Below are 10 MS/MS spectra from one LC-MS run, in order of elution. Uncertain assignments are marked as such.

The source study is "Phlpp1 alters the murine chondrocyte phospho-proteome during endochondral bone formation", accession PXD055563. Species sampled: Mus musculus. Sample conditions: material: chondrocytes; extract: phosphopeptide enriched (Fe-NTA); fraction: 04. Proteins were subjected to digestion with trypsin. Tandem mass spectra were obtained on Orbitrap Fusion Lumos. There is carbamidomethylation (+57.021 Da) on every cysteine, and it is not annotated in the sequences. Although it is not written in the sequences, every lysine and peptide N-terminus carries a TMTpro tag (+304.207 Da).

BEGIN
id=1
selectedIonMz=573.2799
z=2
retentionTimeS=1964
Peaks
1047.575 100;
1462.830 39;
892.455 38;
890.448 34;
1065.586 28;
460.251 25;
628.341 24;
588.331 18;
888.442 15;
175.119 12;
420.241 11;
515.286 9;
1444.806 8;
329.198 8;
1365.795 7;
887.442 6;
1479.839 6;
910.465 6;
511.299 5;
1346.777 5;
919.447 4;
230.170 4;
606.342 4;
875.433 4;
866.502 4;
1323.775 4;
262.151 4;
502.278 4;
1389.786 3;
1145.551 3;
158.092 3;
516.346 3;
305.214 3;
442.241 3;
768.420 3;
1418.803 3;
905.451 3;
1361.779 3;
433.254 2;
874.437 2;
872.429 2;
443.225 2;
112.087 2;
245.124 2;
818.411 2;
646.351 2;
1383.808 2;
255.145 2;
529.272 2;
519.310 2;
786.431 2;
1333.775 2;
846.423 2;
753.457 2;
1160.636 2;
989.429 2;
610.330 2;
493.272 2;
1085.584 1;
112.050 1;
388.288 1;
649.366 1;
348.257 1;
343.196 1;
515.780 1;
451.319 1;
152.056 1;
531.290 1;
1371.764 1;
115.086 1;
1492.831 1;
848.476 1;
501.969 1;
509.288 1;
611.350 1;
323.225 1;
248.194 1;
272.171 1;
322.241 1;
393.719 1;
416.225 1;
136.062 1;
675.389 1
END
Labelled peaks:
460.251	y4
628.341	y6-H3PO4
588.331	b3-H3PO4
175.119	y1
420.241	b1
262.151	y2
1145.551	p
158.092	y1-NH3
305.214	tag ion
442.241	y4-H2O
443.225	y4-NH3
112.087	immonium R-NH3
245.124	y2-NH3
529.272	y5-H3PO4
519.310	b2
786.431	b5-H3PO4
Likeliest peptide: DVS[+79.9663]PTSR - 0.99
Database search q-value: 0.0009; Protein match: Cortactin-binding protein 2 (Cttnbp2, B9EJA2); Measured neutral mass: 1144.545 Da

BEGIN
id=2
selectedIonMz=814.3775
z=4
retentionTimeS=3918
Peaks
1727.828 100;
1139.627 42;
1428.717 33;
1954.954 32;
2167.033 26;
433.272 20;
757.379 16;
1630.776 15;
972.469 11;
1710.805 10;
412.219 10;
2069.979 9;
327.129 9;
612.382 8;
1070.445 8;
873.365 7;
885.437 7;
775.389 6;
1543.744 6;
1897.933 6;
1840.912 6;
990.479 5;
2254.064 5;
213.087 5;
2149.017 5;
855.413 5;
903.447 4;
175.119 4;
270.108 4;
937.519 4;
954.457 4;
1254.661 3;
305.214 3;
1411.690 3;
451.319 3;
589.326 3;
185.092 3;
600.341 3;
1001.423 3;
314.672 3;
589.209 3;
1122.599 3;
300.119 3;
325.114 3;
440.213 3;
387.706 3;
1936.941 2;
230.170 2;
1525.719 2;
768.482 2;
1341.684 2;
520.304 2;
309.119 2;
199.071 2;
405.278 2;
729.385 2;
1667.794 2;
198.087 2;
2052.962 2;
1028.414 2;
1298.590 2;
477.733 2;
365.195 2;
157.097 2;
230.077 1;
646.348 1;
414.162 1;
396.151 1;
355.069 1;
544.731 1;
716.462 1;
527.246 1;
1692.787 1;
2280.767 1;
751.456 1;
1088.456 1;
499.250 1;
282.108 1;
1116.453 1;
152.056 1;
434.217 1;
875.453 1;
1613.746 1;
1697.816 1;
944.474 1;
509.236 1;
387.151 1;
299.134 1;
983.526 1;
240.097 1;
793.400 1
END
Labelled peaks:
1727.828	y16
1139.627	y10
1428.717	y13
1954.954	y19
2167.033	y21
433.272	b1
1630.776	y15
1710.805	y16-NH3
2069.979	y20
327.129	internal-PDGG
612.382	y5
1070.445	b7-H2O
873.365	b5
775.389	b5-H3PO4
1543.744	y14
1897.933	y18
1840.912	y17
990.479	b7-H3PO4
2254.064	y22
213.087	internal-PD
2149.017	y21-H2O
855.413	y16-H2O++
903.447	b6-H3PO4
175.119	y1
270.108	internal-PDG
937.519	y8-NH3
1254.661	y11
305.214	tag ion
1411.690	y13-NH3
589.326	b3-H3PO4
185.092	internal-SP
1001.423	b6
589.209	internal-PSDSSD
1122.599	y10-NH3
300.119	internal-SPD
440.213	internal-PDGGL
1936.941	y19-H2O
1525.719	y14-H2O
768.482	y6
1341.684	y12
520.304	b2
405.278	a1
2052.962	y20-NH3
157.097	internal-SP-CO
230.077	internal-DGG
646.348	b4-H3PO4
751.456	y6-NH3
1088.456	b7
282.108	internal-SPD-H2O
387.151	internal-PSDS
Likeliest peptide: QSS[+79.9663]GEQSPDGGLPSDSSDGQGERPLNLR - 0.95
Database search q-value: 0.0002; Protein match: NGFI-A-binding protein 1 (Nab1, Q61122); Measured neutral mass: 3253.481 Da

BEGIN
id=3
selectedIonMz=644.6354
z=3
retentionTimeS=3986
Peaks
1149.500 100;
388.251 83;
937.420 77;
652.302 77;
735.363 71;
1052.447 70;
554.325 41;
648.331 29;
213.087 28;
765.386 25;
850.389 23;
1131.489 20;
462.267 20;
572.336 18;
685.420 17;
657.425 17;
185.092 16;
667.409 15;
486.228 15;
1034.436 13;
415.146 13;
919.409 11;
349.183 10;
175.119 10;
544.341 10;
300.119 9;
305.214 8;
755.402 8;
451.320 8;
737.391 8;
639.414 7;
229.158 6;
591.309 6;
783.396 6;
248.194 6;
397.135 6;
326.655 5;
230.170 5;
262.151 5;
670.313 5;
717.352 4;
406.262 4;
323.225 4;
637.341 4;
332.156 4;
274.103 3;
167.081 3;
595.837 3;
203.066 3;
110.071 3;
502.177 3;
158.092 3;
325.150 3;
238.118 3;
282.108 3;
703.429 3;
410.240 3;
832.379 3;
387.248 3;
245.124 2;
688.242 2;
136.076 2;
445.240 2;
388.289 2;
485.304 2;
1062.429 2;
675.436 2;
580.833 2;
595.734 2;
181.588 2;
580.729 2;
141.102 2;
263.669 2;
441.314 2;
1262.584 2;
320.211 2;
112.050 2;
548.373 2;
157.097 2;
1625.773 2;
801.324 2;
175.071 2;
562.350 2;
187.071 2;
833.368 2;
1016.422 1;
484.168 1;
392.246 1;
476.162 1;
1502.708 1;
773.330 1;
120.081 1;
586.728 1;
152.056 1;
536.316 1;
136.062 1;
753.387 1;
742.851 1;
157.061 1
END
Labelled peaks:
1149.500	y11
937.420	y9
652.302	b3-H2O
735.363	y7
1052.447	y10
648.331	y6
213.087	internal-PD
765.386	b4-H2O
850.389	y8
1131.489	y11-H2O
462.267	y4
572.336	b3-H3PO4
685.420	b4-H3PO4
185.092	internal-PS
486.228	b1
1034.436	y10-H2O
415.146	internal-PDSD
919.409	y9-H2O
349.183	y3
175.119	y1
300.119	internal-PDS
305.214	tag ion
755.402	a4
591.309	y5
783.396	b4
262.151	y2
670.313	b3
717.352	y7-H2O
332.156	y3-NH3
274.103	internal-SGE
167.081	internal-PS-H2O
203.066	internal-DS
502.177	internal-PDSDS
158.092	y1-NH3
282.108	internal-PDS-H2O
832.379	y8-H2O
245.124	y2-NH3
445.240	y4-NH3
485.304	b2-H3PO4
1262.584	y12
157.097	internal-PS-CO
175.071	internal-SS
187.071	internal-GE
833.368	y8-NH3
157.061	internal-SS-H2O
Likeliest peptide: T[+79.9663]PSLPDSDSGELSSR - 0.99
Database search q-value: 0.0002; Protein match: Enhancer of polycomb homolog 1 (Epc1, Q8C9X6); Measured neutral mass: 1930.884 Da

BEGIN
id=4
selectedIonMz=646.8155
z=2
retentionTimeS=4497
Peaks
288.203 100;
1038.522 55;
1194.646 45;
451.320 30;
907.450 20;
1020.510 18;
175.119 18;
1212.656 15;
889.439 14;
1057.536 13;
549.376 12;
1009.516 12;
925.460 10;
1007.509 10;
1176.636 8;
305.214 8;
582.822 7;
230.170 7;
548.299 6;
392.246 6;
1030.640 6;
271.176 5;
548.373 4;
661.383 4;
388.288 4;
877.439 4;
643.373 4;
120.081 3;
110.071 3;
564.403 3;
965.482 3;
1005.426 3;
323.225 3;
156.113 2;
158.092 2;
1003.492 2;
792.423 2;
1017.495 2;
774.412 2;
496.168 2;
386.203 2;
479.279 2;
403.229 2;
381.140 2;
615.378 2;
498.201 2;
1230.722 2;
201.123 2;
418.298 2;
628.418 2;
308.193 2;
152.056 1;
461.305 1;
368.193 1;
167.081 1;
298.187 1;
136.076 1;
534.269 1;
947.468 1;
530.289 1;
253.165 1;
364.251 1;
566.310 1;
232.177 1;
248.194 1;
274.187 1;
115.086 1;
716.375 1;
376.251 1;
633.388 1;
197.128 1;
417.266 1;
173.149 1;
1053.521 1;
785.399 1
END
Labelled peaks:
288.203	y2
907.450	b6-H3PO4
175.119	y1
305.214	tag ion
548.299	b3-H3PO4
392.246	b1
271.176	y2-NH3
661.383	b4-H3PO4
1005.426	b6
158.092	y1-NH3
792.423	b5-H3PO4
386.203	y3-NH3
479.279	b2
403.229	y3
534.269	y4
364.251	a1
716.375	y6-H3PO4
Likeliest peptide: SSS[+79.9663]LMDIR - 0.98
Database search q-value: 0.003; Protein match: Alsin (Als2, Q920R0); Measured neutral mass: 1291.616 Da

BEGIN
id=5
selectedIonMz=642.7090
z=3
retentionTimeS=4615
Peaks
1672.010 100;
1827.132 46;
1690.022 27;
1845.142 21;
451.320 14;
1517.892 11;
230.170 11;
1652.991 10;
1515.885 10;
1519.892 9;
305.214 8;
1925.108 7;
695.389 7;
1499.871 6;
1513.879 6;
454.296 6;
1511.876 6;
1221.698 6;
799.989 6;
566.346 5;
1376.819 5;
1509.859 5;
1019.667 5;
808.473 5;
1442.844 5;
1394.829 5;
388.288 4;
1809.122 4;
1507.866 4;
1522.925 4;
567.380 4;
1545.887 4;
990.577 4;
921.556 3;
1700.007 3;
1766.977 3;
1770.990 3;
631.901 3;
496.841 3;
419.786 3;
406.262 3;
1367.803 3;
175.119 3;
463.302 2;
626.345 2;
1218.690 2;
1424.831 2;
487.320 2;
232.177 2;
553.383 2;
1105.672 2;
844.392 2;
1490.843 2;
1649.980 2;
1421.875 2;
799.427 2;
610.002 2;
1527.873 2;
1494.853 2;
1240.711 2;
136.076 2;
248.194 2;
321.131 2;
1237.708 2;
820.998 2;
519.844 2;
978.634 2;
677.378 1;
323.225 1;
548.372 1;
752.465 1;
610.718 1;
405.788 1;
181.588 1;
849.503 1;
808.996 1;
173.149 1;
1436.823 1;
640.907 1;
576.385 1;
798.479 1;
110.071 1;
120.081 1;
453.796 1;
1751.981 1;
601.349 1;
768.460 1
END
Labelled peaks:
451.320	y1
305.214	tag ion
695.389	y3
454.296	b3-H3PO4++
566.346	y2
808.473	y4
567.380	b5-H3PO4++
990.577	y6-H3PO4
921.556	y5
631.901	b6-H3PO4++
419.786	b2++
406.262	b1
677.378	y3-H2O
Likeliest peptide: TKS[+79.9663]LLEDK - 0.90
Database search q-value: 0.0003; Protein match: Biorientation of chromosomes in cell division protein 1-like 1 (Bod1l, E9Q6J5); Measured neutral mass: 1925.105 Da

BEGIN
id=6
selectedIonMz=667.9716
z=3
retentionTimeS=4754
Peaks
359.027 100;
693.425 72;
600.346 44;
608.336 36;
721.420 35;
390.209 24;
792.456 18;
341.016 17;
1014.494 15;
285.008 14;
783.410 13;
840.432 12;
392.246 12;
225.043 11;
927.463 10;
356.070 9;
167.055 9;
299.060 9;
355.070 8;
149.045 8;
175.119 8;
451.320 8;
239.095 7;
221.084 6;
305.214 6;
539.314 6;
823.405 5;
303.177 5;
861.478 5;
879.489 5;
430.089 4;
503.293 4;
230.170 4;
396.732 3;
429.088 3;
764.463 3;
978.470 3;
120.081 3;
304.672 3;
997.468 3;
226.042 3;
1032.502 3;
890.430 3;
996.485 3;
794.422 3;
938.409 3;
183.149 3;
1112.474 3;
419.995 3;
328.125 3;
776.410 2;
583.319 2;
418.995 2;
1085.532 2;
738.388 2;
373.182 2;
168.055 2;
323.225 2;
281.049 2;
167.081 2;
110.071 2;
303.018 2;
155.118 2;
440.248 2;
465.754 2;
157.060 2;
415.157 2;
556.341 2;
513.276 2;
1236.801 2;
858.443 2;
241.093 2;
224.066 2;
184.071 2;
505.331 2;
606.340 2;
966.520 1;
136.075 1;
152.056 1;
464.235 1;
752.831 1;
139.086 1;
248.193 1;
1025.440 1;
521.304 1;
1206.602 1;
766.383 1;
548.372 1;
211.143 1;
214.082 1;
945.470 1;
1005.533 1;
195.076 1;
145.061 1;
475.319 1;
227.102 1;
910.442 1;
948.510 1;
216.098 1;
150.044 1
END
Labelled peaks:
600.346	y5
608.336	b3-H3PO4
721.420	b4-H3PO4
390.209	y3
792.456	b5-H3PO4
1014.494	y10-H3PO4
783.410	y7-H3PO4
840.432	y8-H3PO4
392.246	b1
927.463	y9-H3PO4
175.119	y1
305.214	tag ion
539.314	b2
303.177	y2
879.489	b6-H3PO4
503.293	y4
120.081	immonium F
890.430	b5
938.409	y8
1112.474	y10
583.319	y5-NH3
1085.532	y11-H3PO4
373.182	y3-NH3
966.520	b7-H3PO4
464.235	y9-H3PO4++
1025.440	y9
521.304	b2-H2O
Likeliest peptide: SFS[+79.9663]LASSGNS[+79.9663]PISQR - 0.99
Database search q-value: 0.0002; Protein match: Oxysterol-binding protein-related protein 11 (Osbpl11, Q8CI95); Measured neutral mass: 2000.893 Da

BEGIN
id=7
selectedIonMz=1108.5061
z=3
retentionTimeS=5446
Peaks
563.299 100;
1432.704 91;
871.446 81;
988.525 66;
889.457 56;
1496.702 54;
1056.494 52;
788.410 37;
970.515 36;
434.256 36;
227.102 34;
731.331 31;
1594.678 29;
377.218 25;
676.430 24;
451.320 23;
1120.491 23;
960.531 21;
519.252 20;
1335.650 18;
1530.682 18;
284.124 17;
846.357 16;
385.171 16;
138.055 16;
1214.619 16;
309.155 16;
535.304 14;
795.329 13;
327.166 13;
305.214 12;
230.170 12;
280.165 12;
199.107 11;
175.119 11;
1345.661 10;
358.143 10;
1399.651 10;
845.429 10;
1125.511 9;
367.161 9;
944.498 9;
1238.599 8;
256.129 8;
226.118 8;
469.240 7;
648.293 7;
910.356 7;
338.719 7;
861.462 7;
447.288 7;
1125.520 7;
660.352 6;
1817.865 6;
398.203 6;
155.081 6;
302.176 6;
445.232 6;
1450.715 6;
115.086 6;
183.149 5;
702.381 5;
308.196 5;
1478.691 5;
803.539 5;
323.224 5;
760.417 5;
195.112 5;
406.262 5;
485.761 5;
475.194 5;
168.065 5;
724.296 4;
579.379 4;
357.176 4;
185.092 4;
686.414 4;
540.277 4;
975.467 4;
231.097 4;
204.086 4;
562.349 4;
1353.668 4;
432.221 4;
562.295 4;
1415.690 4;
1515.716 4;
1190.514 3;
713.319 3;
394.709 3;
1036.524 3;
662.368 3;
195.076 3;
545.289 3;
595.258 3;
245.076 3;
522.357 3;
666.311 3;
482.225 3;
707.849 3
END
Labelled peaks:
563.299	b2
871.446	b5-H2O
988.525	b6
889.457	b5
1496.702	y13-H3PO4
1056.494	y9-CH4SO
788.410	b4
970.515	b6-H2O
434.256	b1
227.102	internal-EP
731.331	y6-CH4SO
1594.678	y13
1120.491	y9
960.531	a6
519.252	y4
1530.682	y13-CH4SO
284.124	internal-PGE
846.357	y7-CH4SO
385.171	internal-PGET
1214.619	b8
309.155	internal-PQT-H2O
535.304	a2
795.329	y6
327.166	internal-PQT
305.214	tag ion
199.107	internal-TP
175.119	y1
1345.661	b9
358.143	internal-PEM
1399.651	y12-H3PO4
226.118	internal-PQ
648.293	y5
910.356	y7
861.462	a5
660.352	b3
155.081	internal-PG
308.196	internal-PPL
760.417	a4
195.112	internal-PP
406.262	a1
475.194	internal-PPLS[+79.9663]
231.097	internal-ET
432.221	y3
545.289	b2-H2O
595.258	y10-H3PO4++
482.225	internal-PGETP
Likeliest peptide: EEPQTVPEMPGETPPLS[+79.9663]PIDM[+15.9949]ESQER - 0.99
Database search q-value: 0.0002; Protein match: Transcription factor Jun (Jun, P05627); Measured neutral mass: 3322.496 Da

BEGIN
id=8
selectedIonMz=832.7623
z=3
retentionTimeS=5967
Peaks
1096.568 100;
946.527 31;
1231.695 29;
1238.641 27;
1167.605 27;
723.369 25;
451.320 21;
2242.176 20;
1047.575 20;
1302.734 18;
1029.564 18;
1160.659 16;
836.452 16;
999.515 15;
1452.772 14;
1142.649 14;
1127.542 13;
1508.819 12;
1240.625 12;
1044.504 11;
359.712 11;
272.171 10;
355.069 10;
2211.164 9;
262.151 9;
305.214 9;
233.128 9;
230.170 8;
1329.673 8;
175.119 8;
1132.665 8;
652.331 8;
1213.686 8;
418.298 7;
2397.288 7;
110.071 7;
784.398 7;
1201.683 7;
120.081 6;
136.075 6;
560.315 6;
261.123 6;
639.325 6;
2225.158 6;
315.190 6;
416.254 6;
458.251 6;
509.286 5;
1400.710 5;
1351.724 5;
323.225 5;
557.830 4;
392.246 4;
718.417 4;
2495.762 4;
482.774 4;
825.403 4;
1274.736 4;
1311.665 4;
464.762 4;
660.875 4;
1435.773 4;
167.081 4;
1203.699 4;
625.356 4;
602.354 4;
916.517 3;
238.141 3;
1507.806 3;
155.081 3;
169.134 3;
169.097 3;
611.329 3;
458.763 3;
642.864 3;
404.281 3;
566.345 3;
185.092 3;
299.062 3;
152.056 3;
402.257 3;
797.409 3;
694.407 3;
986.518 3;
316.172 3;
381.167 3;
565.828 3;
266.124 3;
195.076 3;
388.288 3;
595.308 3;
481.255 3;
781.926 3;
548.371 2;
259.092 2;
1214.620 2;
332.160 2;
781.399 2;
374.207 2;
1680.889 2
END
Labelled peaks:
1096.568	y9
946.527	b6-H3PO4
1231.695	b9-H3PO4
1238.641	y11
1167.605	y10
723.369	y6
1047.575	b7-H3PO4
1302.734	b10-H3PO4
1160.659	b8-H3PO4
836.452	y7
999.515	y8
1452.772	y13
1127.542	b7-H2O
1240.625	b8-H2O
1044.504	b6
359.712	b4-H3PO4++
272.171	y2
305.214	tag ion
233.128	internal-PY-CO
1329.673	b9
175.119	y1
652.331	y5
110.071	immonium H
784.398	y14++
136.075	immonium Y
261.123	internal-PY
639.325	internal-PYLAGH
416.254	b5-H3PO4++
458.251	y3
1400.710	b10
1351.724	y12
718.417	b4-H3PO4
1311.665	b9-H2O
169.097	internal-AP
381.167	internal-GHW
266.124	internal-AGH
595.308	y4
781.926	b12-H3PO4++
332.160	internal-APY
374.207	internal-PYL
1680.889	y15
Likeliest peptide: RTSS[+79.9663]LDTLAAPYLAGHWPR - 0.50; or RTS[+79.9663]SLDTLAAPYLAGHWPR - 0.30; or RT[+79.9663]SSLDTLAAPYLAGHWPR - 0.20
The doubt is over which residue is modified.
Protein match: Protein FAM117B (Fam117b, Q3U3E2); Measured neutral mass: 2495.265 Da

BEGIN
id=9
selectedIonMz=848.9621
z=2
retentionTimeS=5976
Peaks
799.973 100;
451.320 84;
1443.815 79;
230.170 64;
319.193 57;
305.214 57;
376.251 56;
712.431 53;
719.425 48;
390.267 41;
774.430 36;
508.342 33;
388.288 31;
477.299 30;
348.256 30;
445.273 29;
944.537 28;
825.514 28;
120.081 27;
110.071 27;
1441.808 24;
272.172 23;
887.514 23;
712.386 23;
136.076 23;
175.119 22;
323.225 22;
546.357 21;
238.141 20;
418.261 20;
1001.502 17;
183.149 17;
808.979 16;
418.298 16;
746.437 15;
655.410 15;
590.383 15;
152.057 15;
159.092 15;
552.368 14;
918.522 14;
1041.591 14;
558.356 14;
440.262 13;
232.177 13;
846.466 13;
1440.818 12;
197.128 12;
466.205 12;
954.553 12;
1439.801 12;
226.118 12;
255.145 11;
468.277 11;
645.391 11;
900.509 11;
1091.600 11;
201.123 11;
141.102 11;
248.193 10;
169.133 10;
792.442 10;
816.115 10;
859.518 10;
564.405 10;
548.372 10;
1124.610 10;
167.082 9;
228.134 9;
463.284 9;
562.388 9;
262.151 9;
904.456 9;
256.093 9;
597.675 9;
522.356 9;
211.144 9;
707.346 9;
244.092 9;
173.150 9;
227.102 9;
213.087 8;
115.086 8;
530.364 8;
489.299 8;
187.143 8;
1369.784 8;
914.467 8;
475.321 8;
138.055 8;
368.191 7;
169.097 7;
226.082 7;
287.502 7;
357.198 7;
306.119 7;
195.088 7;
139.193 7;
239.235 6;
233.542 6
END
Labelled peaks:
799.973	p-H3PO4++
451.320	y1
305.214	tag ion
376.251	b1
712.431	y4
774.430	b5-H3PO4
508.342	y2
348.256	a1
445.273	b2-H3PO4
944.537	b7-H3PO4
825.514	y5
120.081	immonium F
887.514	b6-H3PO4
655.410	y3
1041.591	y7
558.356	b3-H3PO4
954.553	y6
645.391	b4-H3PO4
1091.600	b8-H3PO4
Likeliest peptide: AS[+79.9663]LSEIGFGK - 0.75; or ASLS[+79.9663]EIGFGK - 0.20
The doubt is over which residue is modified.
Protein match: Cyclin-dependent kinase 17 (Cdk17, Q8K0D0); Measured neutral mass: 1695.910 Da

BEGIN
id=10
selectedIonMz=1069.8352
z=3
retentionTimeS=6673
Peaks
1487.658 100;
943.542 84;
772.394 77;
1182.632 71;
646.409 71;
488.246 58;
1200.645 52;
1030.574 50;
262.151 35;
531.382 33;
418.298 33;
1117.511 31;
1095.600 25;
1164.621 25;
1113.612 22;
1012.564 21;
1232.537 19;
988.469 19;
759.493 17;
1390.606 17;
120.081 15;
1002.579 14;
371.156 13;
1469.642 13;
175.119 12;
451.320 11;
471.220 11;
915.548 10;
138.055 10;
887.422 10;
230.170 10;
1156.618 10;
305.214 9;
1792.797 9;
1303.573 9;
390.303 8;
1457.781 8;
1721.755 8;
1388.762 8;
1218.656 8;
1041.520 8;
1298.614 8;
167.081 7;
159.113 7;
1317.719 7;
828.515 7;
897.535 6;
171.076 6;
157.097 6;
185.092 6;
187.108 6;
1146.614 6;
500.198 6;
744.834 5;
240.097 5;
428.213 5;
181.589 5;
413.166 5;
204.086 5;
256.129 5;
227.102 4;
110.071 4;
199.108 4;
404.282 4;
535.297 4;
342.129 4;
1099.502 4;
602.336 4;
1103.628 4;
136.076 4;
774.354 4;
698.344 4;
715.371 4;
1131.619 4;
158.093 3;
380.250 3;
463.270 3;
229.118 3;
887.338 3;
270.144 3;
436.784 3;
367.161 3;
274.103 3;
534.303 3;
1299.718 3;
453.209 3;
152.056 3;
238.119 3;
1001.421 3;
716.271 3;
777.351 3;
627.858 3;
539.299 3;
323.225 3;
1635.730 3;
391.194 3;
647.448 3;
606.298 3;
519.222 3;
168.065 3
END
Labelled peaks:
1487.658	y14
943.542	b6-H3PO4
772.394	y7
646.409	b3
488.246	y4
1030.574	b7-H3PO4
262.151	y2
531.382	b2
418.298	b1
1117.511	y10
1232.537	y11
988.469	y9
759.493	b4
1390.606	y13
120.081	immonium F
371.156	internal-PSAD
1469.642	y14-H2O
175.119	y1
471.220	y4-NH3
887.422	y8
305.214	tag ion
1792.797	y17
1303.573	y12
390.303	a1
1721.755	y16
1388.762	b11-H3PO4
1218.656	b9-H3PO4
1041.520	b6
1298.614	b9-H2O
167.081	internal-PS-H2O
159.113	internal-SV-CO
1317.719	b10-H3PO4
828.515	b5-H3PO4
157.097	internal-PS-CO
185.092	internal-PS
187.108	internal-SV
500.198	internal-PSADE
256.129	internal-PSA
227.102	internal-PE
199.108	internal-PE-CO
1099.502	y10-H2O
698.344	y6-NH3
715.371	y6
1131.619	b8-H3PO4
158.093	y1-NH3
229.118	internal-LD
274.103	internal-SAD
238.119	internal-PSA-H2O
391.194	y3
Likeliest peptide: LLDLS[+79.9663]DSTSVASFPSADETDGNLPESR - 0.98
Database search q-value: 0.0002; Protein match: Rho-associated protein kinase 1 (Rock1, P70335); Measured neutral mass: 3206.484 Da